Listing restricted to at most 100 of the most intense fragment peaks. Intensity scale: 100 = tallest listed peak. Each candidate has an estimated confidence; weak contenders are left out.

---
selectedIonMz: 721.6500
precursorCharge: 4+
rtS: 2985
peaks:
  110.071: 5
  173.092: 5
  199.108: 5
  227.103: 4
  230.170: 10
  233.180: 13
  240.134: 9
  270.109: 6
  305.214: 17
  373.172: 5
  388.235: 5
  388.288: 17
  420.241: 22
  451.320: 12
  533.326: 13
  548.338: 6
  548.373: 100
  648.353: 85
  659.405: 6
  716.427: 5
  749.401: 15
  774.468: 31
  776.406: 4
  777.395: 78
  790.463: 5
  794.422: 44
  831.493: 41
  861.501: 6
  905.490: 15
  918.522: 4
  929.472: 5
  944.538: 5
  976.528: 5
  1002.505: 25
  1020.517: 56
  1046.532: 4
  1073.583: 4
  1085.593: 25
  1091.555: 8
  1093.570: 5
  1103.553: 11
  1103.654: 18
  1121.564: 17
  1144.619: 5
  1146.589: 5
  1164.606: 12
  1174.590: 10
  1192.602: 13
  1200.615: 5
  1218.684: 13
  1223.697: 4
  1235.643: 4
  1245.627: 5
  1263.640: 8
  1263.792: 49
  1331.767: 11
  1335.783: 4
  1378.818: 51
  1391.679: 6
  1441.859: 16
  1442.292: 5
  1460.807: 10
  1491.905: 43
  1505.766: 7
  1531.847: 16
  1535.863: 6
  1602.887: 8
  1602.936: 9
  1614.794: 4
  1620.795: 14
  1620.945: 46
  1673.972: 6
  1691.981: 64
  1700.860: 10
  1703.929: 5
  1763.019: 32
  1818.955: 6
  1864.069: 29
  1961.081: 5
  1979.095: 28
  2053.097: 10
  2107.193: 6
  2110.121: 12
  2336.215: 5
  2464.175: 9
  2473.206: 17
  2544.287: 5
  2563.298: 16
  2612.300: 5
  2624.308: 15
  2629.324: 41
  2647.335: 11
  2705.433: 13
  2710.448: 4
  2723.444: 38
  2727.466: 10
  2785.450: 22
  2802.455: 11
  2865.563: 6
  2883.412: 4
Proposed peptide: DLDEK(+304.21)DTAAELDK(+304.21)GPEPK(+304.21)
Probability correct: 0.99
PTMs: a TMTpro tag on K5, a TMTpro tag on K13 and a TMTpro tag on K18
Elemental formula: C107[13C]21H210N24[15N]6O43
Error: +0.5 ppm
Bonds covered: 12 of 17
Measured neutral mass: 2882.571 Da
Residues the ladder does not order: D1-K5, P15-E16
Peak labels: 173.092 = TA internal | 199.108 = PE-CO internal | 227.103 = PE internal | 305.214 = cleaved tag | 373.172 = TAAE internal | 451.320 = y1 | 548.338 = K(+304.21)D internal | 548.373 = y2 | 659.405 = y3-H2O | 716.427 = K(+304.21)GPE internal | 774.468 = y4 | 790.463 = LDEK(+304.21) internal | 831.493 = y5 | 905.490 = b5 | 1002.505 = b6-H2O | 1020.517 = b6 | 1093.570 = a7 | 1103.553 = b7-H2O | 1121.564 = b7 | 1164.606 = a8 | 1174.590 = b8-H2O | 1192.602 = b8 | 1235.643 = a9 | 1245.627 = b9-H2O | 1263.640 = b9 | 1263.792 = y6 | 1378.818 = y7 | 1442.292 = parent^2 | 1491.905 = y8 | 1505.766 = b11 | 1602.936 = y9-H2O | 1620.795 = b12 | 1620.945 = y9 | 1673.972 = y10-H2O | 1691.981 = y10 | 1763.019 = y11 | 1864.069 = y12 | 1961.081 = y13-H2O | 1979.095 = y13 | 2053.097 = b13 | 2110.121 = b14 | 2336.215 = b16

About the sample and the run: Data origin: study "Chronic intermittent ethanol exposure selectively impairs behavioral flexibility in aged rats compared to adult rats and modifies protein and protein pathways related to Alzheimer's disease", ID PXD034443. The sample under study is from Rattus norvegicus. Sample details: material: hippocampus; time: young adult (8 weeks old at start); tmt mix: ethanol gavage and water gavage rats; fraction: 13. The digestion used trypsin. The data come from Q Exactive HF.